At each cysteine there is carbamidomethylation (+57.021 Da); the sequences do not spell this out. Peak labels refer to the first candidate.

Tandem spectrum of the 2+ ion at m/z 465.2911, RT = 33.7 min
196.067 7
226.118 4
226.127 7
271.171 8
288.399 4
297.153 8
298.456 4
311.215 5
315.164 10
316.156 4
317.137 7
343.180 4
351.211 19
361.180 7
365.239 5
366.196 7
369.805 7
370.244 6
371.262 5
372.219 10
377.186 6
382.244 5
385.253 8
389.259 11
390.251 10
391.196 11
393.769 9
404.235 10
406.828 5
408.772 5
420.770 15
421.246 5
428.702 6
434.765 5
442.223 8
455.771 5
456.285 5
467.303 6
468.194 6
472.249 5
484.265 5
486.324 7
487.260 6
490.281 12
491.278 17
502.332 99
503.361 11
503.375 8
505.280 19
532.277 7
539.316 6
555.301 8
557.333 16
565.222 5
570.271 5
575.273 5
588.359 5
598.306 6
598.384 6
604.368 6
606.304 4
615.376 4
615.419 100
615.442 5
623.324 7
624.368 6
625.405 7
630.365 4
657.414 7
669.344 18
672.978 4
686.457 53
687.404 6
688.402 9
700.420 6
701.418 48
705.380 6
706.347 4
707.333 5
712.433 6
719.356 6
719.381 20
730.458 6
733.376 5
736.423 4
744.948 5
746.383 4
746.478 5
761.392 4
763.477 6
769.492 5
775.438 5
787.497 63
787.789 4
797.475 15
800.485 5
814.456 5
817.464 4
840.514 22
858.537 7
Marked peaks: 502.332 = y4 | 615.419 = y5 | 686.457 = y6 | 787.497 = y7 | 858.537 = y8 | 315.164 = b4 | 372.219 = y3-NH3 | 598.384 = y5-NH3 | 769.492 = y7-H2O | 385.253 = y7-H2O²⁺ | 840.514 = y8-H2O | 420.770 = y8-H2O²⁺ | 226.118 = b3-H2O | 297.153 = b4-H2O | 624.368 = b7-H2O | 456.285 = prec-H2O²⁺
Ranked matches:
1. AATAILTLR (0.99)
Mods: none; Calculated mass: 928.5706 Da; Error: -3.1 ppm; Matched intensity: 40%; Cleavages seen: 5 of 8

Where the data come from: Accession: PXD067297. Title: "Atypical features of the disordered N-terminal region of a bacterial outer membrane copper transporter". Sample source (organism): Caulobacter vibrioides NA1000. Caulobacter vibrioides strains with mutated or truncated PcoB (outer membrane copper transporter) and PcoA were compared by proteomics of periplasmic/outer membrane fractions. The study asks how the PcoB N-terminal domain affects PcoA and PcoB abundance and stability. The sample: strain: NA1000; medium: PYE. Protein digestion was performed with trypsin. Mass spectrometer: timsTOF Pro.